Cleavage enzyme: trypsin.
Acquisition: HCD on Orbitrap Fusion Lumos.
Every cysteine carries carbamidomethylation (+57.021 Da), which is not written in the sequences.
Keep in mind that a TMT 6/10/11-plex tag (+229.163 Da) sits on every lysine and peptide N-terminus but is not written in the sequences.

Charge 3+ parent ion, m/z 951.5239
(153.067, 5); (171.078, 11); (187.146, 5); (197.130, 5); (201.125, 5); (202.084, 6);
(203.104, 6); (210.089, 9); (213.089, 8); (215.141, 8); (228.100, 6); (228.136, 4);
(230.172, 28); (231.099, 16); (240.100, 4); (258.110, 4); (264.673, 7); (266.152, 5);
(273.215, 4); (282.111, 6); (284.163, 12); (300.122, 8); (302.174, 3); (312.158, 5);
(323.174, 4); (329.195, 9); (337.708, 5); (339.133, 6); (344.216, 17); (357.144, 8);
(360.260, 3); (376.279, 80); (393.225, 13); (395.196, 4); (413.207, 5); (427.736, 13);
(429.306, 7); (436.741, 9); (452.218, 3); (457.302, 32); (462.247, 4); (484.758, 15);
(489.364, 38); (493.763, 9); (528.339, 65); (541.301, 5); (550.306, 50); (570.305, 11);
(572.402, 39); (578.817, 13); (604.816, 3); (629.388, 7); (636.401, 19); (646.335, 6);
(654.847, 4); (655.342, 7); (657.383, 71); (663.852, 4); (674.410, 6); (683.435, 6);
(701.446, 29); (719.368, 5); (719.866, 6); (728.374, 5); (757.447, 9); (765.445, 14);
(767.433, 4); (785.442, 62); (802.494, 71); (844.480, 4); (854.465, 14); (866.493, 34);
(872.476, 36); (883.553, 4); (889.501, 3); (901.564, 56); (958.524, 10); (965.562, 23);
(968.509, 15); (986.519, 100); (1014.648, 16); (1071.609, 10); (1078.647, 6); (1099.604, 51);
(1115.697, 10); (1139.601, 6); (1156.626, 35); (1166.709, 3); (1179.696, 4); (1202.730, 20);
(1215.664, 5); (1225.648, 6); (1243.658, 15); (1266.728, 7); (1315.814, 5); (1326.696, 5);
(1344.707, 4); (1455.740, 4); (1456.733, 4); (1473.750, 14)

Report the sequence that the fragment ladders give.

Precursor m/z 951.5239, charge 3+, neutral mass 2851.550 Da.

y-ion ladder, read starting at the C-terminus, from H2O plus a proton (19.018):
y1 376.279: +357.261 = K(+229.16)
y2 489.364: +113.085 = L/I
y3 636.401: +147.037 = M(+15.99)
y4 765.445: +129.044 = E
y5 866.493: +101.048 = T
y6 965.562: +99.069 = V
y7 1078.647: +113.085 = L/I
y8 1179.696: +101.049 = T
y9 1266.728: +87.032 = S
Interval from the last y ion to the full peptide (MH+): 1585.83 = unidentified residues

b series (read from the N-terminus; start 1.007, a proton):
b1 344.216: +343.209 = N with the terminal +229.16
b2 457.302: +113.086 = L/I
b3 528.339: +71.037 = A
b4 657.383: +129.044 = E
b5 785.442: +128.059 = Q
b6 872.476: +87.034 = S
b7 986.519: +114.043 = N
b8 1099.604: +113.085 = L/I
b9 1156.626: +57.022 = G
b10 1243.658: +87.032 = S
b11 1344.707: +101.049 = T
b12 1473.750: +129.043 = E

The complement of y 1266.728 lies 113.09 from b 1473.750: L/I

With a calculated mass of 2851.525 Da, NLAEQSNLGSTEISTLVTEM(ox)IK is the matched peptide. The masses do not tell L from I, so that choice is not read from the ladders.

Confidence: 99%
Identified fragments:
b7: 986.519
y1: 376.279
b4: 657.383
y5-CH4SO: 802.494
b3: 528.339
b5: 785.442
y6-CH4SO: 901.564
b8: 1099.604
y3-CH4SO: 572.402
y2: 489.364
b6: 872.476
b9: 1156.626
y5: 866.493
b2: 457.302
y4-CH4SO: 701.446
whole tag: 230.172
y6: 965.562
y9-CH4SO: 1202.730
y3: 636.401
b1: 344.216
int. TE: 231.099
y7-CH4SO: 1014.648
b7-H2O: 968.509
b10: 1243.658
b12: 1473.750
b6-H2O: 854.465
y4: 765.445
int. IST-H2O: 284.163
y8-CH4SO: 1115.697
a7: 958.524
a8: 1071.609
a5: 757.447
int. TL: 215.141
int. TE-H2O: 213.089
y9: 1266.728
a2: 429.306
a4: 629.388
int. SN: 202.084
y7: 1078.647
int. TE-CO: 203.104
b9-NH3: 1139.601
b10-H2O: 1225.648
int. IS: 201.125
y10-CH4SO: 1315.814
b11-H2O: 1326.696
int. TL-H2O: 197.130
int. TL-CO: 187.146
a10: 1215.664
b5-H2O: 767.433
int. NL: 228.136
y8: 1179.696
int. EQ-H2O: 240.100
b12-NH3: 1456.733
a6: 844.480
b11: 1344.707
b12-H2O: 1455.740
int. EQ: 258.110
int. IST: 302.174